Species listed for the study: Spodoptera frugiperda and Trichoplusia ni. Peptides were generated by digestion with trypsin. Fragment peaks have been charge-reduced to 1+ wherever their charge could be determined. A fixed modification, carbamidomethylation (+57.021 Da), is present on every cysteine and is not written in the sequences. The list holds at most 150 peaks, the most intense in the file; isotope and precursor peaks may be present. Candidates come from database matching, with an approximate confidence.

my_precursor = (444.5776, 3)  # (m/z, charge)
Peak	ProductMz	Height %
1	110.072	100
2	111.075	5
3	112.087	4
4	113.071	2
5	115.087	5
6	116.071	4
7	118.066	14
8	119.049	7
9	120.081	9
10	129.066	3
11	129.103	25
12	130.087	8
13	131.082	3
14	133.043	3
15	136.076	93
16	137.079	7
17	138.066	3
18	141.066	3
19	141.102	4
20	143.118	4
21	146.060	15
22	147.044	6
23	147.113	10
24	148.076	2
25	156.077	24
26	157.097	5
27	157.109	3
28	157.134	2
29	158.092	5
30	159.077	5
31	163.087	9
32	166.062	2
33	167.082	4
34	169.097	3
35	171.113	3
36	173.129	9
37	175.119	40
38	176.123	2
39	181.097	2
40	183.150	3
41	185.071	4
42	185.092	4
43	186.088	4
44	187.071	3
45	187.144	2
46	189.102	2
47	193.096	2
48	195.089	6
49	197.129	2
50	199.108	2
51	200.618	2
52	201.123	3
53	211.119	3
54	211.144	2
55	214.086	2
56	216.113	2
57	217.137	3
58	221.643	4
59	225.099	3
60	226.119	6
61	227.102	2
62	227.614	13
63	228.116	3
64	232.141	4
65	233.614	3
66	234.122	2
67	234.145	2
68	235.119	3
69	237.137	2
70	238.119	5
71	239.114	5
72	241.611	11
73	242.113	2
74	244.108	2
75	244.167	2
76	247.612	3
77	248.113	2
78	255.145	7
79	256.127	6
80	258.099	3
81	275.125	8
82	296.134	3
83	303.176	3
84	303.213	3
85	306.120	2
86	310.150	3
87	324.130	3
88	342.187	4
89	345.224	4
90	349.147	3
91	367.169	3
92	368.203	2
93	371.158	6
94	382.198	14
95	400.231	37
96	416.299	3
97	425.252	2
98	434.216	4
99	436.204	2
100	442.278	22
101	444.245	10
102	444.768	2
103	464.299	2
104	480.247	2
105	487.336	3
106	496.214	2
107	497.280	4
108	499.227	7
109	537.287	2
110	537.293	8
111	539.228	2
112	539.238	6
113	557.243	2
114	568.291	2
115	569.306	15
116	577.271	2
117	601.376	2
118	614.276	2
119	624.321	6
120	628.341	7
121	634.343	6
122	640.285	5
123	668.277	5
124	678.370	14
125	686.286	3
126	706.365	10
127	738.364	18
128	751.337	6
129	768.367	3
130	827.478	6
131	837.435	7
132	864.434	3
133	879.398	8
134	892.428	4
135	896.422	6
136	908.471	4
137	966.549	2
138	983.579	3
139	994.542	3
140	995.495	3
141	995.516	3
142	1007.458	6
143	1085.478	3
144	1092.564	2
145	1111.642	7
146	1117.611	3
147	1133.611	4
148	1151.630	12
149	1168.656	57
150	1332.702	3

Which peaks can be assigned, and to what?
175.119 y1 +R, 303.213 y2 +K, 416.299 y3 +L, 487.336 y4 +A, 601.376 y5 +N, 827.478 y7 +PE, 983.579 y8 +R, 1111.642 y9 +Q, 1168.656 y10 +G, 349.147 b3 +YGQ, 157.109 y1-H2O, 158.092 y1-NH3, 966.549 y8-NH3, 1151.630 y10-NH3, 193.096 a2, 342.187 GQR internal, 112.087 imm(R-NH3), 136.076 imm(Y), 137.079 imm(Y)+i, 176.123 y1+i

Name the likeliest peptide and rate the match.
YGQRPENALKR, confident